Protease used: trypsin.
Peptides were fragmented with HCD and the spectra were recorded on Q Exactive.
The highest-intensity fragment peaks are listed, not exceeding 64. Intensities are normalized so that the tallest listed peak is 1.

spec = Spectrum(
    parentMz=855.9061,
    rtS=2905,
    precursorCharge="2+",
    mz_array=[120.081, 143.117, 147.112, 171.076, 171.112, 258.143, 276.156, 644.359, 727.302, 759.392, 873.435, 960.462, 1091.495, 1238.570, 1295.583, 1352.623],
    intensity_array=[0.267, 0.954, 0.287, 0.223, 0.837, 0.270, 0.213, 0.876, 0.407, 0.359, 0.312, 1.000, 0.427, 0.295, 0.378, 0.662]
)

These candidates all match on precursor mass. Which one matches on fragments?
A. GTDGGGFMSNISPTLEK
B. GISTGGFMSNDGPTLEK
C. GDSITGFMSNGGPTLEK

Choice B, GISTGGFMSNDGPTLEK. Looking at matched b and y ions, we get 2 for A, 12 for B and 3 for C.

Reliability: 0.99
Fragment ions:
147.112 y1
276.156 y2
644.359 y6
759.392 y7
873.435 y8
960.462 y9
1091.495 y10
1238.570 y11
1295.583 y12
1352.623 y13
171.112 b2
258.143 b3
143.117 a2
120.081 imm(F)